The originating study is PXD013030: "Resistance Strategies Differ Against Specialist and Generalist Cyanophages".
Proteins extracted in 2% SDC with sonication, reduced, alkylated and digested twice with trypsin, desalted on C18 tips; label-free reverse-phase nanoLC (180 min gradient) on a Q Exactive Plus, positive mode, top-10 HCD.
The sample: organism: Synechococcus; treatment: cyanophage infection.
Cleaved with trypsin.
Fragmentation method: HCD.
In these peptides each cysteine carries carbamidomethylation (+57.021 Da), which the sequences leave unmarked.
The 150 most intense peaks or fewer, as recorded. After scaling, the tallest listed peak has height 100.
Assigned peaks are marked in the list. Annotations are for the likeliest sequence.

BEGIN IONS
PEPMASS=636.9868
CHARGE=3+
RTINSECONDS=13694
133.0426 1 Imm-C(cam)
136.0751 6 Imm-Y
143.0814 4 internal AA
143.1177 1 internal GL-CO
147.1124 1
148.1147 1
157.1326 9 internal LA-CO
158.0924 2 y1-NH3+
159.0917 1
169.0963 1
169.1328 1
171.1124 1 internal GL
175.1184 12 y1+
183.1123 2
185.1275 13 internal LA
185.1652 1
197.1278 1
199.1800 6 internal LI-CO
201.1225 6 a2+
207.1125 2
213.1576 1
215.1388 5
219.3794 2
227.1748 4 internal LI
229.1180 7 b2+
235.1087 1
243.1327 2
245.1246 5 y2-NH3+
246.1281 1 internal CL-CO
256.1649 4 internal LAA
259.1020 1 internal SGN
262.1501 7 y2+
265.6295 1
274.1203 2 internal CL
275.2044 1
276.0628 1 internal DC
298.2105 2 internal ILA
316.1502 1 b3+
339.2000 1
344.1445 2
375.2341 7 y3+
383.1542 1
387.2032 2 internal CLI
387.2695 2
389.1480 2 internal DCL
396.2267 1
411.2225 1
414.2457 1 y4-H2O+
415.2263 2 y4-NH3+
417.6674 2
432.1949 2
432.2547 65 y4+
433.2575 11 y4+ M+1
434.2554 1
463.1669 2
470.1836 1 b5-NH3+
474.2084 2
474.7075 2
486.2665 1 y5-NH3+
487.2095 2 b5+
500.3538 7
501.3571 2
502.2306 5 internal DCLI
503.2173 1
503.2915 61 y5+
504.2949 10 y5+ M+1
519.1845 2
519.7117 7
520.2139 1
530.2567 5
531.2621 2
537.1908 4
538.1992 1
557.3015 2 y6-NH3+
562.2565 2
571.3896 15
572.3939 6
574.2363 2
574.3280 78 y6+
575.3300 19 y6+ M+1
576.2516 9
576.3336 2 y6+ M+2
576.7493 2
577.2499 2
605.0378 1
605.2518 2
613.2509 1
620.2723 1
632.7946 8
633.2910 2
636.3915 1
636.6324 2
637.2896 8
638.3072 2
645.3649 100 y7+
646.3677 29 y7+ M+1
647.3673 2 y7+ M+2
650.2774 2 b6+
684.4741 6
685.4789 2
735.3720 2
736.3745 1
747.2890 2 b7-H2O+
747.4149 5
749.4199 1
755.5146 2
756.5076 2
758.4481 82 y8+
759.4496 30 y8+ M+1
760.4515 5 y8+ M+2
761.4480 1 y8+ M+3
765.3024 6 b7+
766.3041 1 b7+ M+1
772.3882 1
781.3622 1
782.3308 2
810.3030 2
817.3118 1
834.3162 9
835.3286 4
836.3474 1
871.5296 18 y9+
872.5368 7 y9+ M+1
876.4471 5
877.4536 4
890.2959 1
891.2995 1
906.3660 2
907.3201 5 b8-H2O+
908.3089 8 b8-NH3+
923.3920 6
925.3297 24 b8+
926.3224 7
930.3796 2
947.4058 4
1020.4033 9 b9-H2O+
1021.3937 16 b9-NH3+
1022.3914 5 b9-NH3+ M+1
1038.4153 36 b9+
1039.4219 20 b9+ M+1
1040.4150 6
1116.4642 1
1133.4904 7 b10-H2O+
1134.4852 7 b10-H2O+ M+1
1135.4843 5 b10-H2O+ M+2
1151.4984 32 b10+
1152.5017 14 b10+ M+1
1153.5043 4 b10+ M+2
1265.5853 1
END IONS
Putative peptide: LDSGNYDCLILAAAGLSR, probability 0.99
Mods: only the fixed ones
Elemental formula: C81H133N23O28S
Monoisotopic mass: 1907.9411 Da
Error: -1.3 ppm